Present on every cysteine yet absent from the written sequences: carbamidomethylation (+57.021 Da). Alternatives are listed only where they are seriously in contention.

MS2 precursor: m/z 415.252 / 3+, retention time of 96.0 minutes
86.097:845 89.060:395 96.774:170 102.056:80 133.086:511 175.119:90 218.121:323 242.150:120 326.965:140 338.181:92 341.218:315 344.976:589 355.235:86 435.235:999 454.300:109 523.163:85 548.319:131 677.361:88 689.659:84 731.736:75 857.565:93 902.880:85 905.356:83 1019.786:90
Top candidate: VLQLLELPYR - secure, 99%
Modifications: none | Chemical formula: C59H98N14O15 | Calculated mass: 1242.7336 Da | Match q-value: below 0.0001 | Measured neutral mass: 1242.734 Da | Order not shown by the fragments: V1-Q3
Assigned peaks:
86.097	immonium L/I
102.056	immonium E
175.119	y1
218.121	y3²⁺
242.150	internal LQ
338.181	y2
341.218	b3
355.235	internal LQL
435.235	y3
454.300	b4
548.319	y4
677.361	y5

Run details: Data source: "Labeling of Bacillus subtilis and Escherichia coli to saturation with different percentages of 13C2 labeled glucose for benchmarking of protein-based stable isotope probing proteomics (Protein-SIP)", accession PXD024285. Organisms in this study: Escherichia coli and Bacillus subtilis subsp. subtilis 6051-HGW. Experimental condition: strain: ATCC 6051; material: cells; medium: Bacillus minimal medium with glucose; treatment: glucose-2-13C labeling; dose: 0% 13C2 glucose (natural abundance). Cleavage enzyme: trypsin. Peptides were fragmented with HCD and the spectra were recorded on Q Exactive Plus.